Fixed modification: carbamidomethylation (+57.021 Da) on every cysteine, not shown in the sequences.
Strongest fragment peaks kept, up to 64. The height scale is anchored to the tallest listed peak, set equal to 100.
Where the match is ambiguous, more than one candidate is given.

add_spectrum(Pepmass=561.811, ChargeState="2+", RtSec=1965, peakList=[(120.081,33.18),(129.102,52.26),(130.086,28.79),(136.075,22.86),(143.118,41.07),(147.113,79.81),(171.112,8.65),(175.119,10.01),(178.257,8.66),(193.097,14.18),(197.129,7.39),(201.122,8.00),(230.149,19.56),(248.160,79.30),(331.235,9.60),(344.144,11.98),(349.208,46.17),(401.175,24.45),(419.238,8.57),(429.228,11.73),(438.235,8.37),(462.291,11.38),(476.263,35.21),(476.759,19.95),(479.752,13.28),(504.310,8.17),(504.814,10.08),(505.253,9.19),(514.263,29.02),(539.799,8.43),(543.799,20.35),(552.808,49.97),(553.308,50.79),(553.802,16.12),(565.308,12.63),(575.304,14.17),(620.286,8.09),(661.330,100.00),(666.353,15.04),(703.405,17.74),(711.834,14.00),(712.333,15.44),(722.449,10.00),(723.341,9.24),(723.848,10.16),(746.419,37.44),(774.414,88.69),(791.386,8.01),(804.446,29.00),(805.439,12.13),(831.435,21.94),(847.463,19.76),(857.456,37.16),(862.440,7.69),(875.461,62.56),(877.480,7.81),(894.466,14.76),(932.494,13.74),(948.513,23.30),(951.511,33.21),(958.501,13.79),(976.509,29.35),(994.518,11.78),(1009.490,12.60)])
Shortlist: {"REDLFITTK": 0.75, "REDIFLTTK": 0.25}
The sequence fits with Ile and with Leu.
Assignments for the first candidate: b5 at 661.330, b6 at 774.414, y1 at 147.113, y2 at 248.160, b7 at 875.461, y1-H2O at 129.102, precursor-H2O++ iso1 at 553.308, precursor-H2O++ at 552.808, y3 at 349.208, a6 at 746.419, b7-H2O at 857.456, imm(F) at 120.081, b8 at 976.509, b4 at 514.263, y1-NH3 at 130.086, b3 at 401.175, a8 at 948.513, a7 at 847.463, y2-H2O at 230.149, b8-H2O at 958.501, b8-H2O++ at 479.752, b7-H2O++ at 429.228, y4 at 462.291, y6 at 722.449, y7++ at 419.238, b7++ at 438.235
Probably co-isolated: GIFTKEDALK (2+, m/z 561.31): b2 at 171.112, y3 at 331.235, y5 at 575.304, y7 at 804.446, y8 at 951.511

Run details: The sample comes from Mus musculus. The sample: material: liver; time: adult; extract: 80S ribosome (monosome) proteins. Protease used: trypsin. Fragmentation was carried out by HCD, with Orbitrap Fusion Lumos as the instrument.